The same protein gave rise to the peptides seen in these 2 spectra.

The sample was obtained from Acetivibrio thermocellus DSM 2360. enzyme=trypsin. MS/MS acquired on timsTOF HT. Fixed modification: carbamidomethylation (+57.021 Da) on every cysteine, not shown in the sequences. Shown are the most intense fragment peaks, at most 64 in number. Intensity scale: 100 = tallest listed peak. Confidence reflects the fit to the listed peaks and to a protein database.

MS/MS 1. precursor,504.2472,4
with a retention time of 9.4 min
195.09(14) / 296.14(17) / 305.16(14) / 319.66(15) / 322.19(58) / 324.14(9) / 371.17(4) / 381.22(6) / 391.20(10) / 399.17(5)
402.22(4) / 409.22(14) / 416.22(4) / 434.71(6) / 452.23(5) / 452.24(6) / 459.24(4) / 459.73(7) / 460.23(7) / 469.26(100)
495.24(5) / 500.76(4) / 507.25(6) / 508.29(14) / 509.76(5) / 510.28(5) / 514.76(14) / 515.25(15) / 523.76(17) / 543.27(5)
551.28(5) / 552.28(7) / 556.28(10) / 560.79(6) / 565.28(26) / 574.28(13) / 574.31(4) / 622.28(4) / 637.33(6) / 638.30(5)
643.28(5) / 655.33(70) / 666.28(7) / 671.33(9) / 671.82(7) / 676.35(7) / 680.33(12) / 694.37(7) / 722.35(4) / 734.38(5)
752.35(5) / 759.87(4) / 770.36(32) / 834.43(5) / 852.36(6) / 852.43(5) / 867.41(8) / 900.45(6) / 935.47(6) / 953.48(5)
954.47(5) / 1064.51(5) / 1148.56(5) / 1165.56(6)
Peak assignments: y3 469.26, y4 655.33, y2 322.19, y5 770.36, b10-H2O++ 565.28, b9++ 523.76, b3 296.14, y4-NH3++ 319.66, b9-NH3++ 515.25, b9-H2O++ 514.76, b4 409.22, b5 508.29, b2 195.09, y2-NH3 305.16, b10++ 574.28, b12++ 680.33, b4-H2O 391.20, b12-H2O++ 671.33, WH internal 324.14, y6 867.41, b6 694.37, b8++ M+1 460.23, b6-H2O 676.35, b8++ 459.73, b12-NH3++ 671.82, b8-H2O 900.45, a4 381.22, y5-H2O 752.35, y3-NH3 452.23, PDW internal 399.17, b7++ 416.22
Possible sequences:
#1 GHTLVWHSQTPDWFFR	99%

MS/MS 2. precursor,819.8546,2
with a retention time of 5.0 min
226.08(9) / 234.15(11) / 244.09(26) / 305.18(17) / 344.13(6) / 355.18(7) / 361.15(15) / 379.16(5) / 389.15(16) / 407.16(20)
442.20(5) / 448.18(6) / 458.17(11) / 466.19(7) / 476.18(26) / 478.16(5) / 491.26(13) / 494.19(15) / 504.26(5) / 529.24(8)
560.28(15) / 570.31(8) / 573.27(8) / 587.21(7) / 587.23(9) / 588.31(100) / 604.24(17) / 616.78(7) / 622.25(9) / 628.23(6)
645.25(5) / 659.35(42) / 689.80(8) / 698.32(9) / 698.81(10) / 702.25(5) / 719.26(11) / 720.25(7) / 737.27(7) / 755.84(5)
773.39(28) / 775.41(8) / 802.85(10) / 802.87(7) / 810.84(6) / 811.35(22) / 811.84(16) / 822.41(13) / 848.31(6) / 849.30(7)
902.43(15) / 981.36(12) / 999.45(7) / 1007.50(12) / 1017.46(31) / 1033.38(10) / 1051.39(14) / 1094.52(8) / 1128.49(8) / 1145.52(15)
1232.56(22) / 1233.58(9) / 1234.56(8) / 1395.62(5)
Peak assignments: y5 588.31, y6 659.35, y9 1017.46, y7 773.39, b2 244.09, b4-H2O 476.18, y11 1232.56, p-NH3++ 811.35, b3 407.16, b5-H2O 604.24, y3 305.18, b3-H2O 389.15, y8 902.43, y10 1145.52, b4 494.19, b9 1051.39, y4 491.26, y2 234.15, b6-H2O 719.26, b9-H2O 1033.38, y12++ M+1 698.81, y12++ 698.32, b2-H2O 226.08, b5 622.25, y10-NH3 1128.49, y12-NH3++ 689.80, y10++ 573.27, y5-H2O 570.31, y11++ 616.78, APW internal 355.18, y9-H2O 999.45, b6-NH3 720.25, b7-NH3 849.30, b6 737.27, a4 466.19, p-H2O++ 810.84, b7-H2O 848.31, y12 1395.62, a3 379.16, PWAS internal 442.20
Possible sequences:
#1 ENYSQDENAPWASK	99%

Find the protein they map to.
Beta-xylanase (Cthe_1838, A3DGI0).

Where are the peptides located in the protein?
GHTLVWHSQTPDWFFR (288-303), ENYSQDENAPWASK (304-317).

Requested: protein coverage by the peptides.
30 of its 619 residues (5%).